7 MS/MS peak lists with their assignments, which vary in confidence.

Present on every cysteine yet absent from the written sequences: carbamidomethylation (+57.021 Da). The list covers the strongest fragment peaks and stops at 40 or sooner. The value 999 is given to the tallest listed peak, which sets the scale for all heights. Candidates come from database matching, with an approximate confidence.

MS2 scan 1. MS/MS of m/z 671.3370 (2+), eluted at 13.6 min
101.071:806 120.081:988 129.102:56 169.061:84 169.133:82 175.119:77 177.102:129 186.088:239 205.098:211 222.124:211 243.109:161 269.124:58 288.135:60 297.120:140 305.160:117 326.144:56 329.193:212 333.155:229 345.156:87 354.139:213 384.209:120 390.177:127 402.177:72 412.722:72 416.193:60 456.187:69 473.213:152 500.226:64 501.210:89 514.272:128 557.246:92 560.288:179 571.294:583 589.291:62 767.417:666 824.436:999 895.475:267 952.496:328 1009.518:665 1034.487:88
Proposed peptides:
1. FGQGGAGPVGGQGPR, 0.99
Fragment matches:
101.071 806 imm Q
120.081 988 imm F
129.102 56 ?
169.061 84 ?
169.133 82 ?
175.119 77 y1
177.102 129 a2
186.088 239 int. GQ
205.098 211 b2
222.124 211 ?
243.109 161 int. GQG
269.124 58 ?
288.135 60 ?
297.120 140 ?
305.160 117 a3
326.144 56 ?
329.193 212 y3
333.155 229 b3
345.156 87 ?
354.139 213 ?
384.209 120 y8++
390.177 127 b4
402.177 72 ?
412.722 72 y9++
416.193 60 ?
456.187 69 ?
473.213 152 ?
500.226 64 b6-H2O
501.210 89 b6-NH3
514.272 128 y5
557.246 92 b7-H2O
560.288 179 ?
571.294 583 y6
589.291 62 y14-NH3++
767.417 666 y8
824.436 999 y9
895.475 267 y10
952.496 328 y11
1009.518 665 y12
1034.487 88 ?

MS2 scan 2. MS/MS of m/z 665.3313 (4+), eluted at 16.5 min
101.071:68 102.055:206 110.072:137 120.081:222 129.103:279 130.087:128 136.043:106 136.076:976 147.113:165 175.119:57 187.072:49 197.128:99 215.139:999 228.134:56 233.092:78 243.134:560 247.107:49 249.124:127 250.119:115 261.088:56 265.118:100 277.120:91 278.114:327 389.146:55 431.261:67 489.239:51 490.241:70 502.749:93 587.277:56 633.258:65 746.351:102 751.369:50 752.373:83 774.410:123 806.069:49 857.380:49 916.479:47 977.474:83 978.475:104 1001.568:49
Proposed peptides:
1. LEYNYNSHNVYIM[+15.9949]ADKQKNGIK, 0.60
2. another sequence or form, 0.40
Fragment matches:
101.071 68 imm Q
102.055 206 imm E
110.072 137 imm H
120.081 222 ?
129.103 279 y1-H2O
130.087 128 y1-NH3
136.043 106 ?
136.076 976 imm Y
147.113 165 y1
175.119 57 ?
187.072 49 int. AD
197.128 99 ?
215.139 999 a2
228.134 56 ?
233.092 78 ?
243.134 560 b2
247.107 49 ?
249.124 127 ?
250.119 115 int. YN-CO
261.088 56 ?
265.118 100 ?
277.120 91 ?
278.114 327 int. YN
389.146 55 ?
431.261 67 y4
489.239 51 ?
490.241 70 ?
502.749 93 ?
587.277 56 ?
633.258 65 ?
746.351 102 ?
751.369 50 ?
752.373 83 ?
774.410 123 ?
806.069 49 y20+++
857.380 49 ?
916.479 47 ?
977.474 83 ?
978.475 104 ?
1001.568 49 y9

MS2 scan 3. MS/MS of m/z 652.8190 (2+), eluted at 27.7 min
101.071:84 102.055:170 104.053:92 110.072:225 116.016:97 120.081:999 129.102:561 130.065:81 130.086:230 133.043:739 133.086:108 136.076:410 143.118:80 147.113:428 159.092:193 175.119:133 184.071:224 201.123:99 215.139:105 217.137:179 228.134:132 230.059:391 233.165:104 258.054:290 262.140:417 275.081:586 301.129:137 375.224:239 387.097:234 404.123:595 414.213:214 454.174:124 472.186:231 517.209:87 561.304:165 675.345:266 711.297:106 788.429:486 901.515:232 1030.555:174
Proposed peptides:
1. CNEIINWLDK, 0.99
Fragment matches:
101.071 84 ?
102.055 170 imm E
104.053 92 ?
110.072 225 ?
116.016 97 ?
120.081 999 ?
129.102 561 y1-H2O
130.065 81 ?
130.086 230 y1-NH3
133.043 739 a1
133.086 108 ?
136.076 410 ?
143.118 80 ?
147.113 428 y1
159.092 193 imm W
175.119 133 ?
184.071 224 ?
201.123 99 ?
215.139 105 ?
217.137 179 ?
228.134 132 int. IN
230.059 391 ?
233.165 104 ?
258.054 290 b2-NH3
262.140 417 y2
275.081 586 b2
301.129 137 int. NW
375.224 239 y3
387.097 234 b3-NH3
404.123 595 b3
414.213 214 int. INW
454.174 124 ?
472.186 231 ?
517.209 87 b4
561.304 165 y4
675.345 266 y5
711.297 106 ?
788.429 486 y6
901.515 232 y7
1030.555 174 y8

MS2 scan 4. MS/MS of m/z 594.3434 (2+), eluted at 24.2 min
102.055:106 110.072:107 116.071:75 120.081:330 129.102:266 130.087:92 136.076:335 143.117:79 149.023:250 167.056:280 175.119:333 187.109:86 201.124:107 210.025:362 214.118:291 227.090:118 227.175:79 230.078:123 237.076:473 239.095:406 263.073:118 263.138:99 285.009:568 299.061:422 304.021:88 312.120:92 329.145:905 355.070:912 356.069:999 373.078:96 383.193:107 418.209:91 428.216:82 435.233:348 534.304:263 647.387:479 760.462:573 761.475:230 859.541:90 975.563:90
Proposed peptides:
1. VNDVLIVPYR, 0.99
Fragment matches:
102.055 106 ?
110.072 107 ?
116.071 75 ?
120.081 330 ?
129.102 266 ?
130.087 92 ?
136.076 335 imm Y
143.117 79 ?
149.023 250 ?
167.056 280 ?
175.119 333 y1
187.109 86 ?
201.124 107 ?
210.025 362 ?
214.118 291 b2
227.090 118 ?
227.175 79 ?
230.078 123 ?
237.076 473 ?
239.095 406 ?
263.073 118 ?
263.138 99 ?
285.009 568 ?
299.061 422 ?
304.021 88 ?
312.120 92 b3-NH3
329.145 905 b3
355.070 912 ?
356.069 999 ?
373.078 96 ?
383.193 107 ?
418.209 91 y3-NH3
428.216 82 b4
435.233 348 y3
534.304 263 y4
647.387 479 y5
760.462 573 y6
761.475 230 ?
859.541 90 y7
975.563 90 ?

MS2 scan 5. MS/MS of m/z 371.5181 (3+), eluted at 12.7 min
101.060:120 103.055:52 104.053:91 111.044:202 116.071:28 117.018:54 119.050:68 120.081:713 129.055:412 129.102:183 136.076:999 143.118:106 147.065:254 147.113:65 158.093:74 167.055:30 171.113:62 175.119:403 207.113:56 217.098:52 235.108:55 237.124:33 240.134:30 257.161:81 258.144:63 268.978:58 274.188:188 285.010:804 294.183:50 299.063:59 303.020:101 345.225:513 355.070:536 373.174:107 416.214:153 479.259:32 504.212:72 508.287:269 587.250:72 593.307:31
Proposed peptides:
1. KEDMTYAVR, 0.99
Fragment matches:
101.060 120 ?
103.055 52 ?
104.053 91 imm M
111.044 202 ?
116.071 28 ?
117.018 54 ?
119.050 68 ?
120.081 713 ?
129.055 412 ?
129.102 183 ?
136.076 999 imm Y
143.118 106 int. AV-CO
147.065 254 ?
147.113 65 ?
158.093 74 y1-NH3
167.055 30 ?
171.113 62 int. AV
175.119 403 y1
207.113 56 int. YA-CO
217.098 52 ?
235.108 55 int. YA
237.124 33 ?
240.134 30 b2-H2O
257.161 81 y2-NH3
258.144 63 b2
268.978 58 ?
274.188 188 y2
285.010 804 ?
294.183 50 ?
299.063 59 ?
303.020 101 ?
345.225 513 y3
355.070 536 ?
373.174 107 b3
416.214 153 ?
479.259 32 ?
504.212 72 b4
508.287 269 y4
587.250 72 b5-H2O
593.307 31 ?

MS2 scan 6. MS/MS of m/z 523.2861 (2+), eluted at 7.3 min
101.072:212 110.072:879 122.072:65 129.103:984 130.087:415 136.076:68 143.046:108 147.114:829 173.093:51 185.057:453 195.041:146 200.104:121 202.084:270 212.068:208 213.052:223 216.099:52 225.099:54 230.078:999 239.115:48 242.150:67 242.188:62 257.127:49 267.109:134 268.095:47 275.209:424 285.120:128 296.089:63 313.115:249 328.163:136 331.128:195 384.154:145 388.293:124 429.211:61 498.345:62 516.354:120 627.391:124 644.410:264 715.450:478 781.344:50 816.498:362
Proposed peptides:
1. DNTAQQIKK, 0.99
Fragment matches:
101.072 212 imm Q
110.072 879 ?
122.072 65 ?
129.103 984 y1-H2O
130.087 415 y1-NH3
136.076 68 ?
143.046 108 ?
147.114 829 y1
173.093 51 int. TA
185.057 453 ?
195.041 146 ?
200.104 121 int. AQ
202.084 270 a2
212.068 208 b2-H2O
213.052 223 b2-NH3
216.099 52 int. NT
225.099 54 ?
230.078 999 b2
239.115 48 ?
242.150 67 int. QI
242.188 62 int. IK
257.127 49 int. QQ
267.109 134 ?
268.095 47 ?
275.209 424 y2
285.120 128 ?
296.089 63 ?
313.115 249 b3-H2O
328.163 136 int. AQQ
331.128 195 b3
384.154 145 b4-H2O
388.293 124 y3
429.211 61 int. TAQQ
498.345 62 y4-H2O
516.354 120 y4
627.391 124 y5-NH3
644.410 264 y5
715.450 478 y6
781.344 50 ?
816.498 362 y7

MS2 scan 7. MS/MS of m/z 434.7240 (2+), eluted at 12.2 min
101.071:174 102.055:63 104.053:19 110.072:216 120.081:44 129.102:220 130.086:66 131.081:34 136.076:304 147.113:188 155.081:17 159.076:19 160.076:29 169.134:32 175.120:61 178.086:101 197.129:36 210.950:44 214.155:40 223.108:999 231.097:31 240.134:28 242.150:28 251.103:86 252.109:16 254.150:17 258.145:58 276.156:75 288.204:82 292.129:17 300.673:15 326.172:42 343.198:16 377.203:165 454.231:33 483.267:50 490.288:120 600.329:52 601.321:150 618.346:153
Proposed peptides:
1. SYQITEK, 0.99
Fragment matches:
101.071 174 imm Q
102.055 63 imm E
104.053 19 ?
110.072 216 ?
120.081 44 ?
129.102 220 y1-H2O
130.086 66 y1-NH3
131.081 34 ?
136.076 304 imm Y
147.113 188 y1
155.081 17 ?
159.076 19 ?
160.076 29 ?
169.134 32 ?
175.120 61 ?
178.086 101 ?
197.129 36 ?
210.950 44 ?
214.155 40 int. QI-CO
223.108 999 a2
231.097 31 int. TE
240.134 28 ?
242.150 28 int. QI
251.103 86 b2
252.109 16 ?
254.150 17 ?
258.145 58 y2-H2O
276.156 75 y2
288.204 82 ?
292.129 17 int. YQ
300.673 15 y5-H2O++
326.172 42 ?
343.198 16 int. QIT
377.203 165 y3
454.231 33 ?
483.267 50 ?
490.288 120 y4
600.329 52 y5-H2O
601.321 150 y5-NH3
618.346 153 y5

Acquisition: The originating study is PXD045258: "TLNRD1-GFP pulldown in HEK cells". The specimen is from Homo sapiens. Sample details: strain: HEK293T; material: cell lysate; genotype: transient expression of GFP; treatment: GFP bait (control); medium: DMEM with 10% fetal bovine serum; extract: GFP-Trap pulldown. Protein cleavage by trypsin. Note that the data were acquired on Orbitrap Fusion Lumos with HCD fragmentation.